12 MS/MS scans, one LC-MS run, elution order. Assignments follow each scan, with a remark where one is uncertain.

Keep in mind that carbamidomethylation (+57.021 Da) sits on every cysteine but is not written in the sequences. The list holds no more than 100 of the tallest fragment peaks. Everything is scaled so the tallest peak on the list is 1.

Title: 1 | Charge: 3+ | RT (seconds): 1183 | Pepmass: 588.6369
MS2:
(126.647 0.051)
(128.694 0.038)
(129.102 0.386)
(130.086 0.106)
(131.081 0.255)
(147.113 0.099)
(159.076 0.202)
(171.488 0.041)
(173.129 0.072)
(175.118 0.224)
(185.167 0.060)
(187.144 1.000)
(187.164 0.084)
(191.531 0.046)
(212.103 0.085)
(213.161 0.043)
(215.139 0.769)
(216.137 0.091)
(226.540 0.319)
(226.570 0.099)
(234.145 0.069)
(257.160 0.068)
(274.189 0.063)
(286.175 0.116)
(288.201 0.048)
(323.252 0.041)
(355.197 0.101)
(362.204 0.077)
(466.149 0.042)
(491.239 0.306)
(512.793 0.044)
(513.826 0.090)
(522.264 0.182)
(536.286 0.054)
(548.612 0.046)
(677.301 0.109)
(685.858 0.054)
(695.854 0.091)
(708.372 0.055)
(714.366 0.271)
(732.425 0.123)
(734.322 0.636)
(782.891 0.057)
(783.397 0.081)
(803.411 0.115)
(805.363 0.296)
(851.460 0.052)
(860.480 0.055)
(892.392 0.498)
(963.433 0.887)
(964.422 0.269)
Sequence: SASKCEQLQKELGASK (confidence 90%)
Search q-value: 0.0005; Order not fixed by the main ion series: S1-A2, S3-K4, C5-L8, K10-L12, G13-A14
Identified fragments:
  129.102 y1-H2O
  130.086 y1-NH3
  131.081 a2
  147.113 y1
  159.076 b2
  216.137 y2-H2O
  234.145 y2
  362.204 y4
  695.854 y12++
  732.425 y7
  803.411 y14++
  860.480 y8
Probably co-isolated: TLASAGADGCVR, charge 2, m/z 589.29; its peaks: y1 175.118, b2 215.139, y2 274.189, b3 286.175, y4 491.239, y6 677.301, y7 734.322, y8 805.363, y9 892.392, y10 963.433

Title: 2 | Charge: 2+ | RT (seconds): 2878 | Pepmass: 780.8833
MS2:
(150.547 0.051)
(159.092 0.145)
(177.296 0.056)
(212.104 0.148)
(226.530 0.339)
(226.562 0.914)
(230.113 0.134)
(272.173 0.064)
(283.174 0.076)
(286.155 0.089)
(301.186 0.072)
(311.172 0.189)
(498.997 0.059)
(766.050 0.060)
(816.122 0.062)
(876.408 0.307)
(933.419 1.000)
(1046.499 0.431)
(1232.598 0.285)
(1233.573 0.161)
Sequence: AASVWLGPTCNTQR (confidence 90%)
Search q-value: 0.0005; Order not fixed by the main ion series: A1-S3, P8-R14
Identified fragments:
  159.092 immonium W
  212.104 b3-H2O
  230.113 b3
  286.155 y2-NH3
  311.172 b4-H2O
  876.408 y7
  933.419 y8
  1046.499 y9
  1232.598 y10

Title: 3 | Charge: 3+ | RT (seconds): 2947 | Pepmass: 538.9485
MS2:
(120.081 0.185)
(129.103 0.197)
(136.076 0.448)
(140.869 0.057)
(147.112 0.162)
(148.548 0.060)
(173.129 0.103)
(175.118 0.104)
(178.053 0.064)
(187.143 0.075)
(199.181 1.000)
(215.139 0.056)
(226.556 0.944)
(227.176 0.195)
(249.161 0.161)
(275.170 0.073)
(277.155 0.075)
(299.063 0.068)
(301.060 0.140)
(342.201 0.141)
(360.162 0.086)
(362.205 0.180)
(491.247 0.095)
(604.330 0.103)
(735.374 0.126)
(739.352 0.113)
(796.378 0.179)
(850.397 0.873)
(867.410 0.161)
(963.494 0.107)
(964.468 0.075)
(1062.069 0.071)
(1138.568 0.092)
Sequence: IYSLTGLAGPPTCHK (confidence 90%)
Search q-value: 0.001; Order not fixed by the main ion series: I1-Y2, S3-L4, T5-L7, P10-H14
Identified fragments:
  129.103 y1-H2O
  136.076 immonium Y
  147.112 y1
  249.161 a2
  277.155 b2
  739.352 y6
  796.378 y7
  850.397 y8-NH3
  867.410 y8
  1138.568 y11
Probably co-isolated: LIDMLESQK, charge 2, m/z 538.79; its peaks: b2 227.176, y2 275.170, b3 342.201, y3 362.205, y4 491.247, y5 604.330, y6 735.374

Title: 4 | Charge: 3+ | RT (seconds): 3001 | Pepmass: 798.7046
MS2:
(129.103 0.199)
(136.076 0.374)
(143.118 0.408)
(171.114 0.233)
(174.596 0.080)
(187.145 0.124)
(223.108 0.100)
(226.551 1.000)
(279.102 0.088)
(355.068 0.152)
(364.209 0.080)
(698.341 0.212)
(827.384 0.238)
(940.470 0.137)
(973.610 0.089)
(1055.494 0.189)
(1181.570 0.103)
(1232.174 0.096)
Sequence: AVDGEKPTYGASYDLESYEATK (confidence 60%)
Identified fragments:
  129.103 y1-H2O
  136.076 immonium Y
  143.118 a2
  171.114 b2
  279.102 int YD
  698.341 y6
  827.384 y7
  940.470 y8
  1055.494 y9

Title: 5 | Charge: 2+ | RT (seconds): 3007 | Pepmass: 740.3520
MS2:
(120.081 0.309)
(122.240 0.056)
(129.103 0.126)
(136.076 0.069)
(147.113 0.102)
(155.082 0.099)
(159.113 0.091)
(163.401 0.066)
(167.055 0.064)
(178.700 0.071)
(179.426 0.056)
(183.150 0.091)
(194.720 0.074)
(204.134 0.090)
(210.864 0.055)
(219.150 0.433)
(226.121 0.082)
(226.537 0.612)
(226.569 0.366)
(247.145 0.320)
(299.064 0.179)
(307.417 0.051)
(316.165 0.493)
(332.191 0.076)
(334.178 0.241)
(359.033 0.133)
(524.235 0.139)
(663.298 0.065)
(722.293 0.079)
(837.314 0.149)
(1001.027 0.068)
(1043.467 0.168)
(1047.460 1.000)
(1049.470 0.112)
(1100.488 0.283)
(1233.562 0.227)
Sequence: FVSVPIDEDSSER (confidence 90%)
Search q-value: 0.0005; Order not fixed by the main ion series: F1-V2, P5-D7, E8-R13
Identified fragments:
  120.081 immonium F
  219.150 a2
  247.145 b2
  316.165 b3-H2O
  334.178 b3
  524.235 y9++
  722.293 y6
  1047.460 y9
  1233.562 y11

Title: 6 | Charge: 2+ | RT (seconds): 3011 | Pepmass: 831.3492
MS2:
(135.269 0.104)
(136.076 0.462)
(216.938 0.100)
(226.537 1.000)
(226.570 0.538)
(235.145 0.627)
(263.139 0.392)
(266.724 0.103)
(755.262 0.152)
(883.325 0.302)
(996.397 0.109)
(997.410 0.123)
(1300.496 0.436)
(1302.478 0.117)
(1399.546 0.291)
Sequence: YVVGSCLQCEMCR (confidence 90%)
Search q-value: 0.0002; Order not fixed by the main ion series: Y1-V2, G4-C6, C9-R13
Identified fragments:
  136.076 immonium Y
  235.145 a2
  263.139 b2
  755.262 y5
  883.325 y6
  996.397 y7
  1300.496 y10
  1399.546 y11

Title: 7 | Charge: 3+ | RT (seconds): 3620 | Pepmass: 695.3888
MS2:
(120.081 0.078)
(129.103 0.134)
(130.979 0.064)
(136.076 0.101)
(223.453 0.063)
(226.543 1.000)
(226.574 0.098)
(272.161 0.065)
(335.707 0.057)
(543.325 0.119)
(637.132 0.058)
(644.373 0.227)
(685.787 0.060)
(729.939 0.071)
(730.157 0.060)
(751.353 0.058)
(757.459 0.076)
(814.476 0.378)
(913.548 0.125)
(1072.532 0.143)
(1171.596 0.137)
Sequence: YLTHQLGSTAVVGITGTPLR (confidence 90%)
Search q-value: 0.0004; Order not fixed by the main ion series: Y1-A10, G16-R20
Identified fragments:
  136.076 immonium Y
  272.161 y5++
  543.325 y5
  644.373 y6
  757.459 y7
  814.476 y8
  913.548 y9
  1072.532 b10
  1171.596 b11

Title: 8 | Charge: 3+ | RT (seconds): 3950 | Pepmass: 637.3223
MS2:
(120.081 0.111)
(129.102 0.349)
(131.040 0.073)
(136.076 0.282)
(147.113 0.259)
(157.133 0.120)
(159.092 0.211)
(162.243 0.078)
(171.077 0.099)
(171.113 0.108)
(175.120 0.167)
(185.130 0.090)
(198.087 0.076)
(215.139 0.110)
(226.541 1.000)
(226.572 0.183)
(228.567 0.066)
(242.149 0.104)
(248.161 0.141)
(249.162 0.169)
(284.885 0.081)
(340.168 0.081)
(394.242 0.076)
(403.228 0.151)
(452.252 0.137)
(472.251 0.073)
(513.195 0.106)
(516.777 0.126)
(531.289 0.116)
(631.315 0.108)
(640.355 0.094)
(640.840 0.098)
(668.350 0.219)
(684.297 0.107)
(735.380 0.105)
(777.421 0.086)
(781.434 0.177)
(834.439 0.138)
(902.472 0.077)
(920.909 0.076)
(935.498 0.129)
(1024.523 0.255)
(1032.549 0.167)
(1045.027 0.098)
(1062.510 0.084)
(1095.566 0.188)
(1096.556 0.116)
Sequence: QSENATALAGWLHQAAGGK (confidence 90%)
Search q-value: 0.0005; Order not fixed by the main ion series: Q1-T6, A7-L8, G10-W11, A15-G18
Identified fragments:
  129.102 y1-H2O
  147.113 y1
  159.092 immonium W
  198.087 b2-H2O
  242.149 int LAG
  403.228 y5
  513.195 b5-NH3
  531.289 y6
  631.315 precursor-H2O+++
  640.355 y13++
  668.350 y7
  684.297 b7-H2O
  781.434 y8
  1024.523 y10
  1095.566 y11

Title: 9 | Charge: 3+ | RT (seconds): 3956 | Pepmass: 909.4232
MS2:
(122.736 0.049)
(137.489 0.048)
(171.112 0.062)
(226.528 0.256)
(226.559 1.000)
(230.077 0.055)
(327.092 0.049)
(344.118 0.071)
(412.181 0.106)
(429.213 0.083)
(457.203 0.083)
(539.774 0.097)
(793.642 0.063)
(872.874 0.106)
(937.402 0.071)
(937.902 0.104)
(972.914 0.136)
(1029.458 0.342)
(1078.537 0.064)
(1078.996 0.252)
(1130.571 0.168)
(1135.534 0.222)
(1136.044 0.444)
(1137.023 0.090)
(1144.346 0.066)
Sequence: GGDNILVLAECYNNDGTPNRTNYR (confidence 90%)
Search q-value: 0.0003; Order not fixed by the main ion series: G1-D3, C11-D15, G16-R24
Identified fragments:
  230.077 b3
  327.092 b4-NH3
  344.118 b4
  457.203 b5
  539.774 y9++
  872.874 y14++
  937.402 y15++
  937.902 y15++ M+1
  972.914 y16++
  1029.458 y17++
  1078.537 y9
  1078.996 y18++
  1135.534 y19++
  1136.044 y19++ M+1

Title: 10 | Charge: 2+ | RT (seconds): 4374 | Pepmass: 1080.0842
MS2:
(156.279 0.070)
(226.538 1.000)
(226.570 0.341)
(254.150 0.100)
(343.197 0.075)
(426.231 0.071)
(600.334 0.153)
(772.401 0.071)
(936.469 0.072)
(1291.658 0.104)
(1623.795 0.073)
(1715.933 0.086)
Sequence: ATVATPITIQEVYATPEVQK (confidence 60%)
Identified fragments:
  254.150 b3-H2O
  343.197 b4
  426.231 b5-H2O
  600.334 y5
  1291.658 y11
  1715.933 y15

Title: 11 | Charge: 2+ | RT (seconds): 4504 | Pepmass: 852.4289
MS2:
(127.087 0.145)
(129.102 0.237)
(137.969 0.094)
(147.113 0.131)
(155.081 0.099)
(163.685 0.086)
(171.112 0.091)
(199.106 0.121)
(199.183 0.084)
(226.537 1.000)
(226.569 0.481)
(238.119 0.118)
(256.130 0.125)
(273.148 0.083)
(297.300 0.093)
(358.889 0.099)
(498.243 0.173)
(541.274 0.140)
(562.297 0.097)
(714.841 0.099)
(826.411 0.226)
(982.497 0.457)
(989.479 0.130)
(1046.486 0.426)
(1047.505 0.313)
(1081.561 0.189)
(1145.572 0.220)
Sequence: GVGPTFVGYSLQGM[Oxidation]FK (confidence 90%)
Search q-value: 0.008; Order not fixed by the main ion series: G1-F6, S10-Q12, G13-F15
Identified fragments:
  129.102 a2
  147.113 y1
  238.119 int GPT-H2O
  256.130 int GPT
  498.243 y4
  541.274 b6-H2O
  562.297 y5-CH4SO
  826.411 y7
  982.497 y9-CH4SO
  989.479 y8
  1046.486 y9
  1145.572 y10

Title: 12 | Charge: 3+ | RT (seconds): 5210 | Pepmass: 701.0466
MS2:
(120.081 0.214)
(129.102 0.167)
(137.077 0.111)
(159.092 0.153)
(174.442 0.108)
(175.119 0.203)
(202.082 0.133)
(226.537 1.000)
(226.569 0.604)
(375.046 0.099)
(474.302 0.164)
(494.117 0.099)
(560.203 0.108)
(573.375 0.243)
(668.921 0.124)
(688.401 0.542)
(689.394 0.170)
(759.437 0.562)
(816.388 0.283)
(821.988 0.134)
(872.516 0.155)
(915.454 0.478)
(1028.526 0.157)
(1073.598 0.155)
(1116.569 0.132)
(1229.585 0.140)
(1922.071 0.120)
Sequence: SSAVDRAEVLSNLADVLSVR (confidence 90%)
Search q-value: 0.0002; Order not fixed by the main ion series: S1-E8, S11-N12, L17-V19
Identified fragments:
  175.119 y1
  202.082 int SN
  474.302 y4
  573.375 y5
  688.401 y6
  759.437 y7
  816.388 b8
  872.516 y8
  915.454 b9
  1028.526 b10
  1073.598 y10

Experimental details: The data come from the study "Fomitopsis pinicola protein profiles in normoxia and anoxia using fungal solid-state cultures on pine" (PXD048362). Biological source: Fomitopsis pinicola. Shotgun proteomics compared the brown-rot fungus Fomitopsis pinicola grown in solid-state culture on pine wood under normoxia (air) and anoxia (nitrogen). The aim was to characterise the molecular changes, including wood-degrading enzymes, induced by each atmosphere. Digestion enzyme: trypsin. Spectra were acquired on Orbitrap Exploris 480.